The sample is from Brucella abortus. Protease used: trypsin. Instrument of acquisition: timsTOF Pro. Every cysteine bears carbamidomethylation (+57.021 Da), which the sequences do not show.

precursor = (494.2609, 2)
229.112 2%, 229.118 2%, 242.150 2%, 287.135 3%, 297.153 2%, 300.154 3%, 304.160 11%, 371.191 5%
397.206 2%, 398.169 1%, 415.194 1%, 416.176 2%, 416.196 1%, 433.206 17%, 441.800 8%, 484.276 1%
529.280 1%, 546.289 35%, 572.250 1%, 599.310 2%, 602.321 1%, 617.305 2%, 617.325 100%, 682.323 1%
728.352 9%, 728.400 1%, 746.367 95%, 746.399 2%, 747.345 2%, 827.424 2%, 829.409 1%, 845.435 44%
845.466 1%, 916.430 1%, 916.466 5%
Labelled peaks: 304.160 y2 | 433.206 y3 | 546.289 y4 | 617.325 y5 | 746.367 y6 | 845.435 y7 | 916.466 y8 | 242.150 b3 | 371.191 b4 | 287.135 y2-17 | 415.194 y3-18 | 416.176 y3-17 | 599.310 y5-18 | 728.352 y6-18 | 827.424 y7-18 | 229.118 int. VE | 300.154 int. AVE
Candidate sequences:
1. AAVEALEER | secure
Molecular formula: C41H70N12O16
Monoisotopic mass: 986.5033 Da
Share of listed intensity explained: 91%
Bonds covered: 7 of 8
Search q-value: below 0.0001
Taxon: Brucella abortus
Order taken from the database: E8-R9